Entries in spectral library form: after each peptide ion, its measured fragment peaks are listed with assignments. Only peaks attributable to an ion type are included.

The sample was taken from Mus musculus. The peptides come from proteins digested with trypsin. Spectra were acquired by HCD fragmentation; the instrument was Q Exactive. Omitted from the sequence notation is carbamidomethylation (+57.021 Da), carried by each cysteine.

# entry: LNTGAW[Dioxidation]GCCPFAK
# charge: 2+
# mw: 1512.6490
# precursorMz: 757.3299
#mz|RelativeIntensity|label
462.269|100|y4
839.350|63|y7
228.133|63|b2
1185.479|53|y10
1057.418|44|y8
129.102|33|y1-H2O
147.112|31|y1
622.301|31|y5
218.149|31|y2
1286.530|28|y11
130.086|28|y1-NH3
159.075|27|TG internal
211.107|26|b2-NH3
1128.460|26|y9
133.042|22|Imm-C(cam)
216.097|20|NT internal
782.329|18|y6
200.138|18|a2
120.080|17|Imm-F
230.113|15|TGA internal
329.180|14|b3
316.163|12|PFA internal
1040.391|10|y8-NH3
188.102|10|NT-CO internal
344.155|9|NTGA internal
439.228|8|b5-H2O
Conf.: probable

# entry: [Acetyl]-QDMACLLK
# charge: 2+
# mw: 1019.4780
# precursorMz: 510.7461
#mz|RelativeIntensity|label
86.097|100|Imm-L/I
104.053|36|Imm-M
84.081|29|Imm-K-NH3
129.102|29|y1-H2O
147.112|29|y1
604.347|24|y5
130.086|20|y1-NH3
84.045|17|Imm-Q-NH3
101.071|15|Imm-Q
260.196|13|y2
345.158|13|ACL internal
735.387|13|y6
533.310|11|y4
363.114|8|MAC internal
143.081|8|a1
269.076|7|b2-NH3
133.042|6|Imm-C(cam)
373.280|6|y3
286.102|5|b2
242.185|4|y2-H2O
88.039|4|Imm-D
850.411|3|y7
Conf.: probable